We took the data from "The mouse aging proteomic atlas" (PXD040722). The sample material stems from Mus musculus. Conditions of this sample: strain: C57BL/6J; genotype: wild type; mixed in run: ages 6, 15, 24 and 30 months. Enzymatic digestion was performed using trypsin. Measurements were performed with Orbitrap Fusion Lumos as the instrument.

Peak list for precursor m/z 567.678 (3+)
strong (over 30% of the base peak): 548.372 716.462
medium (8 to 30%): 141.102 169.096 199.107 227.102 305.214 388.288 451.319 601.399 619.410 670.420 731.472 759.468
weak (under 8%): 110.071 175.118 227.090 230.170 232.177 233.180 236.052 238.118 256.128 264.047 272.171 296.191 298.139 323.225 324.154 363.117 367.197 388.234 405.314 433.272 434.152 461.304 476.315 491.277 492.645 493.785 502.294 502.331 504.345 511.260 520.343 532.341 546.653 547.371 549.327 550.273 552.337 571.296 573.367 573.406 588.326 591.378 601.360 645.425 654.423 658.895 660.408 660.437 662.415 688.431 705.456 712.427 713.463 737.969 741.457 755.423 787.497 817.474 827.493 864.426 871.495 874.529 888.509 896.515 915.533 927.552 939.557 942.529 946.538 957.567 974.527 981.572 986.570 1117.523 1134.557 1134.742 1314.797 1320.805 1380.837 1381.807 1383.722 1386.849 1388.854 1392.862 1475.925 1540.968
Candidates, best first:
- PEPAK[+304.2071]SAPAPK[+304.2071]	high
Modifications: a TMTpro tag on K5 and a TMTpro tag on K11
Molecular formula: C65[13C]14H131N15[15N]4O21
Calculated mass: 1700.0118 Da
Explained intensity: 54%
Bond coverage: 8 of 10
Observed mass: 1700.012 Da
Residues the ladder does not order: P1-E2, A4-K5
Ion assignments: a2 (199.11); b2 (227.10); internal SAP-H2O (238.12); internal SAP (256.13); internal EPA (298.14); tag ion (305.21); b3 (324.15); y1 (451.32); y2 (548.37); internal AK[+304.2071]S-H2O (573.37); internal AK[+304.2071]S (591.38); y3-H2O (601.40); y3 (619.41); internal AK[+304.2071]SA (662.42); internal PAK[+304.2071]S (688.43); y4 (716.46); y9²⁺ (737.97); internal PAK[+304.2071]SA (759.47); y5 (787.50); b5 (827.49); y6 (874.53); b6-H2O (896.52)